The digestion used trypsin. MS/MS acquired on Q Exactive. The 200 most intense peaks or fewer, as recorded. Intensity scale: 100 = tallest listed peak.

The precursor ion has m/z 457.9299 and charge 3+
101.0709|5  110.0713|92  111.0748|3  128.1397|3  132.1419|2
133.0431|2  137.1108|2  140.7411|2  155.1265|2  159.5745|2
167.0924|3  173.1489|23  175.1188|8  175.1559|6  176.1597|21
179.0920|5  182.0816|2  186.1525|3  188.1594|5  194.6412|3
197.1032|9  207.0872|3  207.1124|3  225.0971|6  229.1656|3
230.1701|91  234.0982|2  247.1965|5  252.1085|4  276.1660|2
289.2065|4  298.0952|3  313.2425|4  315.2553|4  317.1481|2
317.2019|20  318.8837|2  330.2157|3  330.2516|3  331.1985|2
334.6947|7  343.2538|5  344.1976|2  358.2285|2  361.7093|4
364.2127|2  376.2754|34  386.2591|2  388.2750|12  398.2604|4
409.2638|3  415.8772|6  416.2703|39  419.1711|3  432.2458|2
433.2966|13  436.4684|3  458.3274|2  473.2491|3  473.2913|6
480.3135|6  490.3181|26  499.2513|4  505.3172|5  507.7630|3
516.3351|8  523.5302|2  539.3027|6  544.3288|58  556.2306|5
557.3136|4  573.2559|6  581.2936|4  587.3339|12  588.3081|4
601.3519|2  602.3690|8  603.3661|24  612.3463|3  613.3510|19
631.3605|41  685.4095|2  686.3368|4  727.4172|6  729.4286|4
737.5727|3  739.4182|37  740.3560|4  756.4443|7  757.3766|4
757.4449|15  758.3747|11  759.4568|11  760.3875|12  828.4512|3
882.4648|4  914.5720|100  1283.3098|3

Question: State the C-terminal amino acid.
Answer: K = lysine.

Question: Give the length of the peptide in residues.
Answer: The peptide is 8 residues long.

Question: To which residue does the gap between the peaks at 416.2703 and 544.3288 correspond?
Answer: The peaks are 128.0585 apart, matching glutamine (Q) with residue mass 128.0586.

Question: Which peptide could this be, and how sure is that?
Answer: [+229.1629]-SVQSHNNK[+229.1629] (confidence 98%)

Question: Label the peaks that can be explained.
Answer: 101.0709 -> imm. Q | 110.0713 -> imm. H | 111.0748 -> imm. H 13C | 128.1397 -> tag reporter | 230.1701 -> cleaved tag | 289.2065 -> a(1) | 317.2019 -> b(1) | 376.2754 -> y(1) | 388.2750 -> a(2) | 398.2604 -> b(2)-H2O | 416.2703 -> b(2) | 473.2913 -> y(2)-NH3 | 490.3181 -> y(2) | 516.3351 -> a(3) | 544.3288 -> b(3) | 587.3339 -> y(3)-NH3 | 603.3661 -> a(4) | 613.3510 -> b(4)-H2O | 631.3605 -> b(4) | 828.4512 -> y(5) | 882.4648 -> b(6)

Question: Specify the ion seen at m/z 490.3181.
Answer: Identity of m/z 490.3181: y(2) - the last 2 residues (NK), charge 1+.

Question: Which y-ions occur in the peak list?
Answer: y1, y2 and y5.

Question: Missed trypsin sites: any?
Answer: No missed cleavages.